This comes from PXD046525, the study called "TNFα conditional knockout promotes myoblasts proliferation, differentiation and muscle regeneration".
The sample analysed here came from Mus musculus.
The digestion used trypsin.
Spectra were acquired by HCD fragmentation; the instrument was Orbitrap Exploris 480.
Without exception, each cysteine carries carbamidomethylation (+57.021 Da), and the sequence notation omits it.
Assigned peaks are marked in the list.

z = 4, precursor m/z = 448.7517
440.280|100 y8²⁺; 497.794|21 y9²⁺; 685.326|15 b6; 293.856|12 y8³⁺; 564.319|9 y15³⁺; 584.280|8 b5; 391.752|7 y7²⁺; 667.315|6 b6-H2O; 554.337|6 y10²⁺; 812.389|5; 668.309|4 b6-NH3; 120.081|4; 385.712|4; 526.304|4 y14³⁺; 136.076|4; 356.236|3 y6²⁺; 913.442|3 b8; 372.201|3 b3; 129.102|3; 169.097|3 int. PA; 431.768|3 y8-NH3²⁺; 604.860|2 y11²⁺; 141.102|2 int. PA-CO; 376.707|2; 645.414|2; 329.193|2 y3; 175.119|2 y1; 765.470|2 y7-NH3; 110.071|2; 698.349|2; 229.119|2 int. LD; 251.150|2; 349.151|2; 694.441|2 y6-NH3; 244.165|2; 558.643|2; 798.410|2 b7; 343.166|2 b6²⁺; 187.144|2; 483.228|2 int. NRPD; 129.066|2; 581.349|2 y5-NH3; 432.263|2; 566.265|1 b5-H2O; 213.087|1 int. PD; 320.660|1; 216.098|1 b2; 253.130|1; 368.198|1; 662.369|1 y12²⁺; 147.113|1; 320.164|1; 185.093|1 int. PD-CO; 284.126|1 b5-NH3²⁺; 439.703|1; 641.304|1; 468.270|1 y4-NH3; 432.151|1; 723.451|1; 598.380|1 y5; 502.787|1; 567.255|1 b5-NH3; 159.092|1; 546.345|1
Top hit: TNRPDTLDPALLRPGR
Match confidence: 0.99
PTMs: none | Theoretical neutral mass: 1790.9751 Da | Mass error: +1.4 ppm | Share of listed intensity explained: 81% | Backbone bonds with an ion: 13 of 15 | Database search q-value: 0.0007 | From protein: 26S proteasome regulatory subunit 10B (Psmc6, P62334) | Taxon: Mus musculus | Measured neutral mass: 1790.978 Da